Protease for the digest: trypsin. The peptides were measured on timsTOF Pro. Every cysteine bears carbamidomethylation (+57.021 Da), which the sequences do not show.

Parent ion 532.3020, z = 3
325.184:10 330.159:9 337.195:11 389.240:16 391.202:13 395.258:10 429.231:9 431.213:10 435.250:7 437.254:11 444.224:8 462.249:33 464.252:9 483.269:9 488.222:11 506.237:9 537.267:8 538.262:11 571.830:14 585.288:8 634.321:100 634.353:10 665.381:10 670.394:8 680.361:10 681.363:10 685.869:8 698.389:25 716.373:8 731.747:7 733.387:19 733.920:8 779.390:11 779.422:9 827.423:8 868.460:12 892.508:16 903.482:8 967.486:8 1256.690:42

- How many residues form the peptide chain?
  Number of residues: 15.

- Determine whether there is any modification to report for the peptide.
  No modification to report.

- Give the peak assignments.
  [(389.24, "y3"), (665.38, "y5"), (779.42, "y6"), (892.51, "y7"), (571.83, "y9^2+"), (1256.69, "y11"), (733.92, "y13^2+"), (716.37, "b14-NH3^2+"), (325.18, "internal PIGG")]

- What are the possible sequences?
  GAPIGGHILNYLLEK
Estimated probability: 99%